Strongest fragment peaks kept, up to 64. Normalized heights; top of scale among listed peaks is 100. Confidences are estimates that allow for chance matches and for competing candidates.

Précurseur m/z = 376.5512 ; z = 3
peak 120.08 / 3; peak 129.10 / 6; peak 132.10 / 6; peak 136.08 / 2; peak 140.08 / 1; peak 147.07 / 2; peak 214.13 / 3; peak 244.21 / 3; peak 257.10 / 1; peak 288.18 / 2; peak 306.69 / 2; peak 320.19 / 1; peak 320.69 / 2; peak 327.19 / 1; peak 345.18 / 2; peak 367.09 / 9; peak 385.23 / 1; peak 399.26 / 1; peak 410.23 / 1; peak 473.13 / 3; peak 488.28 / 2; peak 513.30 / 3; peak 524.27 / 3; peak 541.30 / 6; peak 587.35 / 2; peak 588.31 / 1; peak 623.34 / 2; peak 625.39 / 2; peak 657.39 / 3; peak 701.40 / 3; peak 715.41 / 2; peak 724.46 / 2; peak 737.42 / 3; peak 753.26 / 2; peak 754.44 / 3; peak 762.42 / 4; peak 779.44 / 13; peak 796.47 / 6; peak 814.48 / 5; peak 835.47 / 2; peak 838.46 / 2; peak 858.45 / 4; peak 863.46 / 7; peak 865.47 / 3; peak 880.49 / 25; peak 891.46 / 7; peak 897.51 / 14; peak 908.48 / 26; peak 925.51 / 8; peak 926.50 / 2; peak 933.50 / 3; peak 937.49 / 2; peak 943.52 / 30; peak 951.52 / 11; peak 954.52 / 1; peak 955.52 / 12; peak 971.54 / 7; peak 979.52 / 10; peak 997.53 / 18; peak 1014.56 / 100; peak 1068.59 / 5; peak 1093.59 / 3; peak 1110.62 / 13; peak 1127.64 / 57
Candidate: RNRNVREAL (0.99)
Mods: none | Formula: C45H82N20O14 | Mass error: -0.1 ppm | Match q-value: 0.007 | Organism: Homo sapiens | Neutral mass: 1126.632 Da
Peak identities: [(132.10, "y1"), (214.13, "b3 2+"), (320.69, "b5 2+"), (399.26, "a3"), (410.23, "b3-NH3"), (488.28, "y4"), (524.27, "b4-NH3"), (541.30, "b4"), (587.35, "y5"), (623.34, "b5-NH3"), (701.40, "y6"), (779.44, "b6-NH3"), (796.47, "b6"), (897.51, "a7"), (908.48, "b7-NH3"), (925.51, "b7"), (954.52, "y8-NH3"), (971.54, "y8"), (979.52, "b8-NH3"), (1127.64, "p")]

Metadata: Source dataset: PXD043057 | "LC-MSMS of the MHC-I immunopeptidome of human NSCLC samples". The sample under study is from Homo sapiens. A protease was not used on the sample before the peptides were measured. Spectra were acquired on orbitrap.